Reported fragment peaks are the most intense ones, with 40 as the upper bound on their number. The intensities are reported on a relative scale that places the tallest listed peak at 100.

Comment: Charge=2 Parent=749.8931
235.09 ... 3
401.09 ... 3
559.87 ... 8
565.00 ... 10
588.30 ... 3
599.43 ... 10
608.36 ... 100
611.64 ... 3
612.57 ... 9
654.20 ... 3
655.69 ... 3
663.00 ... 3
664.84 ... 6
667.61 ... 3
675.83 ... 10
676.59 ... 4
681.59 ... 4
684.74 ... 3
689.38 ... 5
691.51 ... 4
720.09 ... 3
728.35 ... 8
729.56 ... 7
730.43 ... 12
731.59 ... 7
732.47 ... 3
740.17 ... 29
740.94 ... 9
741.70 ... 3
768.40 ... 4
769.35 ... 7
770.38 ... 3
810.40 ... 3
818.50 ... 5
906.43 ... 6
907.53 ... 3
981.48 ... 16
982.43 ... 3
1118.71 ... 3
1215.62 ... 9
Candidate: LGIPHYETPTGWK
How sure: almost certain, 99%
Calculated monoisotopic mass: 1497.7616 Da
Share of listed intensity explained: 50%
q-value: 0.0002
Neutral mass: 1497.772 Da
Order not shown by the fragments: L1-G2, P9-K13
Fragment assignments: y10++ (608.36) | y8 (981.48) | y10-H2O++ (599.43) | y10 (1215.62) | y9++ (559.87) | y11++ (664.84) | y7 (818.50) | y6 (689.38) | y5 (588.30) | y8 M+1 (982.43) | b7 (810.40)

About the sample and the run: Source species: Acidithiobacillus caldus. Experimental condition: strain: DSM 8584; genome: GCF_000175575.2; setting: axenic continuous culture, 38 °C; medium: Mackintosh basal salt medium with 5 mM potassium tetrathionate, pH 2.0. Proteins were cut into peptides with trypsin. Instrument and fragmentation method: LTQ Orbitrap Elite, CID. Low-resolution MS/MS; allow 0.5 m/z on fragment masses.